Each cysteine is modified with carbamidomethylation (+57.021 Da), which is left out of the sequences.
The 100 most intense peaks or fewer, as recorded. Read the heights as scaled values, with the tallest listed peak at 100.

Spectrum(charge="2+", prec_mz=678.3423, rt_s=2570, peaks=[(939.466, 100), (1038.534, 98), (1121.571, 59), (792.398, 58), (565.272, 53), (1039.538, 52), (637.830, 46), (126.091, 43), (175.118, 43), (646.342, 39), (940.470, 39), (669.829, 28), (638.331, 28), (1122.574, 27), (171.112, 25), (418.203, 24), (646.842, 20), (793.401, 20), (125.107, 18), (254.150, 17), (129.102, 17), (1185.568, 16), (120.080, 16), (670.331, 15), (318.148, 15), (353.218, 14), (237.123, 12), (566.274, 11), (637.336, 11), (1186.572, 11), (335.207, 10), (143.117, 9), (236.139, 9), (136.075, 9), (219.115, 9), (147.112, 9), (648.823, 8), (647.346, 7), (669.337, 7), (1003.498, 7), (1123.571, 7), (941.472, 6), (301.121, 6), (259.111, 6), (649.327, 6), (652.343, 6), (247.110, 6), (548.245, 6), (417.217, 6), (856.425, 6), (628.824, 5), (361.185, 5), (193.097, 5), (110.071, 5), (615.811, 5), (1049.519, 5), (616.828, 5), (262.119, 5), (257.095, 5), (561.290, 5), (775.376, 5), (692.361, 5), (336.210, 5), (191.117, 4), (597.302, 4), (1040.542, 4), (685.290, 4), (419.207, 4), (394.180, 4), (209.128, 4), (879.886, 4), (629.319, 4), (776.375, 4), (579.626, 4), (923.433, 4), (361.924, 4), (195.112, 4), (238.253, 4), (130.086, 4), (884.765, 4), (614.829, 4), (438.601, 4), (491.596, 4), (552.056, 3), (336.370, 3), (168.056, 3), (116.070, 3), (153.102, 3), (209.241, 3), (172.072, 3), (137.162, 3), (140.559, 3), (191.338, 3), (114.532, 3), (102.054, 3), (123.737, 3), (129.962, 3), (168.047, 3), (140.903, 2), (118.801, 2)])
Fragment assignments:
ion	m/z
imm F	120.080
a1	143.117
b1	171.112
y1	175.118
internal M[Oxidation]V-CO	219.115
internal M[Oxidation]V	247.110
b2-CH4SO	254.150
internal FN	262.119
b2-NH3	301.121
b2	318.148
b3-CH4SO	353.218
y3	361.185
internal M[Oxidation]VF	394.180
b3	417.217
y4	418.203
y4 isotope	419.207
y5-NH3	548.245
y5	565.272
y5 isotope	566.274
parent-CH4SO++	646.342
parent-CH4SO++ isotope	646.842
parent-CH4SO++ 2nd isotope	647.346
parent-H2O++	669.337
parent-NH3++	669.829
parent-NH3++ isotope	670.331
y7-NH3	775.376
y7-NH3 isotope	776.375
y7	792.398
y7 isotope	793.401
y8	939.466
y8 isotope	940.470
y8 2nd isotope	941.472
y9	1038.534
y9 isotope	1039.538
y9 2nd isotope	1040.542
b9-NH3	1049.519
y10-CH4SO	1121.571
y10-CH4SO isotope	1122.574
y10-CH4SO 2nd isotope	1123.571
y10	1185.568
y10 isotope	1186.572
Likeliest peptide: [Acetyl]-KM[Oxidation]VFNIFGADR [strong, 90%]
Mods: acetylation on the N-terminus and oxidation on M2; Monoisotopic mass: 1354.6704 Da; Precursor mass error: -0.2 ppm; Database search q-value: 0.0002; Order not shown by the fragments: N5-I6, A9-D10

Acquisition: organism=Prevotella intermedia ATCC 25611 = DSM 20706. Sample conditions: strain: ATCC 25611; medium: brain-heart infusion and tryptic soy broth with hemin, vitamin K and cysteine; time: 24 h growth. Proteins were cut into peptides with trypsin. Data were collected on Orbitrap Fusion Lumos.